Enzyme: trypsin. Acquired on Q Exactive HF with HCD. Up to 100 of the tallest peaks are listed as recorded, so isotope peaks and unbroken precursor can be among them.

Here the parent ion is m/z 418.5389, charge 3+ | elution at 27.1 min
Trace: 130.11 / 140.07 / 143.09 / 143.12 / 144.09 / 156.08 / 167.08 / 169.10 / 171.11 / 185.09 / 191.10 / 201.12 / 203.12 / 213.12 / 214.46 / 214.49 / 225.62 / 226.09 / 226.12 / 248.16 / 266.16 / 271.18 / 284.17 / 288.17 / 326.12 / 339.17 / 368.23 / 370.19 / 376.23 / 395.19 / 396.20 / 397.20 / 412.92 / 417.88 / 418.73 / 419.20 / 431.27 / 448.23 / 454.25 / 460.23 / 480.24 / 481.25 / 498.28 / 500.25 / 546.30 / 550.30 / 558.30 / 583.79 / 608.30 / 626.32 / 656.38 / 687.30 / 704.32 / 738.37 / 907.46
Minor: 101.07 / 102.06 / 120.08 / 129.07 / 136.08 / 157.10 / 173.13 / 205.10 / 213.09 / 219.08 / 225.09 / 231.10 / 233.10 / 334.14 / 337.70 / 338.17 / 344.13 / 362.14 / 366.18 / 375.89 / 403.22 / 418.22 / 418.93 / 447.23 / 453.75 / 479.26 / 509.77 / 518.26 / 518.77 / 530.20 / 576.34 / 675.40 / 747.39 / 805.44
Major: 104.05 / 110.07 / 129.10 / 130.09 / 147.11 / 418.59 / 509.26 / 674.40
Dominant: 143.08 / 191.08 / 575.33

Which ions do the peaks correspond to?
101.07 imm Q, 102.06 imm E, 104.05 imm M, 129.10 y1-H2O, 130.09 y1-NH3, 130.11 y1-H2O 13C, 147.11 y1, 191.08 a2, 219.08 b2, 288.17 y5^2, 337.70 y6^2, 344.13 internal-MET-H2O, 362.14 internal-MET, 403.22 y7^2, 431.27 y3, 453.75 y8^2, 454.25 y8^2 13C, 509.26 y9-H2O^2, 509.77 y9-H2O^2 13C, 558.30 y5-NH3, 575.33 y5, 583.79 y10^2, 656.38 y6-H2O, 674.40 y6, 675.40 y6 13C, 805.44 y7

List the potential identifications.
SMETMVGSQRK - high, 99%

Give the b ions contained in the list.
b2.

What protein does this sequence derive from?
Rap1 GTPase-activating protein 2 (Rap1gap2, Q5SVL6), residues 488 to 498.

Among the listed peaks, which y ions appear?
y1, y3, y5, y6, y7, y8 and y10.